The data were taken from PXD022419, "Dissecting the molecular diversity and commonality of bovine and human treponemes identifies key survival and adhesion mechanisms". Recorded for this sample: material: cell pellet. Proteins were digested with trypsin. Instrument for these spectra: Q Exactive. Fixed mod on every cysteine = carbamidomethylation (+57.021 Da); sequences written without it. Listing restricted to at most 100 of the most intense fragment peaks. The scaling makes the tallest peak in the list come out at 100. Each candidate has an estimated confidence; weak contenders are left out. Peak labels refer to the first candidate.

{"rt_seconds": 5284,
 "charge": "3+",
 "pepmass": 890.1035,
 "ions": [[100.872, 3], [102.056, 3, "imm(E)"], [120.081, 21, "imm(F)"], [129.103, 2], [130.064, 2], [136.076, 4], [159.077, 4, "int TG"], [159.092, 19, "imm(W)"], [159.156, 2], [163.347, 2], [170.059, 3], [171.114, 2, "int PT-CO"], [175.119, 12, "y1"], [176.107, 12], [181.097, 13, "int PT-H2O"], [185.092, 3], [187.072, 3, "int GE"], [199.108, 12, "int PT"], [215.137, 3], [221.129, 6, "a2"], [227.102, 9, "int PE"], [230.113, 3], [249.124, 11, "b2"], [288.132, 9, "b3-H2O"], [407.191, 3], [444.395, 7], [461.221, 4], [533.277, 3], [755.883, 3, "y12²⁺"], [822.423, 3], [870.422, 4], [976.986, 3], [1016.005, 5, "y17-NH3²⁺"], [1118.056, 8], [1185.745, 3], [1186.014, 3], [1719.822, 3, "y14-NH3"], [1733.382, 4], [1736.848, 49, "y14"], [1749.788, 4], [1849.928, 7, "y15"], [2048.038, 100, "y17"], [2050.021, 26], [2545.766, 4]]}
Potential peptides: {"FTGEWPTLPEMFEITAERFPNR": 0.90}
PTMs: none
Molecular formula: C123H178N30O35S
Monoisotopic mass: 2667.2792 Da
Source protein: AMP-dependent synthetase/ligase domain-containing protein (HMPREF9195_02196, A0AA87NNZ4)
Position in protein: 20-41
Observed mass: 2667.289 Da
Stretches of unproven order: F1-T2, G3-W5, P6-T7, P9-E10, M11-N21